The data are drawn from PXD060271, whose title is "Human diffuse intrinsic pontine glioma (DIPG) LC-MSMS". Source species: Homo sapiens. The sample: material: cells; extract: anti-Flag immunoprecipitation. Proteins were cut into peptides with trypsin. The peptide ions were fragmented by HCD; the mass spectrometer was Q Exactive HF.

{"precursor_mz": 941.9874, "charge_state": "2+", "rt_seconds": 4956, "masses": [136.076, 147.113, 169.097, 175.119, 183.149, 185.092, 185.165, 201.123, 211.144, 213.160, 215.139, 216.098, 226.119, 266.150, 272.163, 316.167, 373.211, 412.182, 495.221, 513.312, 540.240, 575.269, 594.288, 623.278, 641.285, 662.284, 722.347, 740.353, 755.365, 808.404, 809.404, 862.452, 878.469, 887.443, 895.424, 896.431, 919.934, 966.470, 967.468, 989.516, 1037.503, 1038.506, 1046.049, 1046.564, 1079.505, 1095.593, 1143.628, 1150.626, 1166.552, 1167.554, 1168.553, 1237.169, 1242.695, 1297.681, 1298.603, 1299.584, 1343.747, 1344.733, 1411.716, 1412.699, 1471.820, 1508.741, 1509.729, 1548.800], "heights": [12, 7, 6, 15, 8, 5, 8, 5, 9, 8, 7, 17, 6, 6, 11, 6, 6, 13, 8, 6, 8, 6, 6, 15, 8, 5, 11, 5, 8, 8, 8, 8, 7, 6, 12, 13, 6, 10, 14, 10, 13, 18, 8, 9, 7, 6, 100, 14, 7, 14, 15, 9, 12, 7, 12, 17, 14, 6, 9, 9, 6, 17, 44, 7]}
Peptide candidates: {"APGE(cam)QTVPALNLQNAFR": 0.70, "(cam)-APGEQTVPALNLQNAFR": 0.20}
Same sequence; the site is what is uncertain.
Taxon: Homo sapiens
Interpreted peaks, assuming the first: {"b2": 169.097, "y1": 175.119, "b3": 226.119, "b4": 412.182, "b5": 540.240, "b6-H2O": 623.278, "b6": 641.285, "b7-H2O": 722.347, "b7": 740.353, "y7": 862.452, "y9": 1046.564, "y10": 1143.628, "y11": 1242.695, "y12": 1343.747, "y13": 1471.820}